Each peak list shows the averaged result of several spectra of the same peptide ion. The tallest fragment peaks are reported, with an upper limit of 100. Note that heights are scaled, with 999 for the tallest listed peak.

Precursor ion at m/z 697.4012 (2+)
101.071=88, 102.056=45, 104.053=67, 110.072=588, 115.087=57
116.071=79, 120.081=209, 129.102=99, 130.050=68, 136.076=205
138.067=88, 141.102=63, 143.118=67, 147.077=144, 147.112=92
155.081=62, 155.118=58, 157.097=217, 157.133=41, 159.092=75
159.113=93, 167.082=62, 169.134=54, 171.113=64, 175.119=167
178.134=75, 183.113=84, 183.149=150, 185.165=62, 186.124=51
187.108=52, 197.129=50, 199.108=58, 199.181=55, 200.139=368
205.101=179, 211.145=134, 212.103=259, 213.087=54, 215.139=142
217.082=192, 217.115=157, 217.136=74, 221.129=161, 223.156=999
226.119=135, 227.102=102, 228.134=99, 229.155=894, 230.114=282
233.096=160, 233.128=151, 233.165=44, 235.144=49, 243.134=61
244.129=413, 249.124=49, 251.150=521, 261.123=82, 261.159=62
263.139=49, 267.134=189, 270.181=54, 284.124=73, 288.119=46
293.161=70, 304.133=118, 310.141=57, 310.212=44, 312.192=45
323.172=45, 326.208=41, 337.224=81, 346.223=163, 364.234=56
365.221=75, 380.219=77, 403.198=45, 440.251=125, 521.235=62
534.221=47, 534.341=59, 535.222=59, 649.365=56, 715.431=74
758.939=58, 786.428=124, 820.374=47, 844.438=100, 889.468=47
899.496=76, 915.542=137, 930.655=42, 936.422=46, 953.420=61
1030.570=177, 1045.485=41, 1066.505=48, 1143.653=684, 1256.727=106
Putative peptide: HILDTVAALWVR
Estimated confidence: 99%
Mods: none; Explained intensity: 29%; Bonds covered: 6 of 11
Peaks accounted for:
223.156 → a2
1143.653 → y10
110.072 → Imm-H
251.150 → b2
1030.570 → y9
175.119 → y1
346.223 → b3-H2O
915.542 → y8
1256.727 → y11
159.092 → Imm-W
715.431 → y6
364.234 → b3

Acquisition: The sample analysed here came from Escherichia coli. Fragmentation: HCD.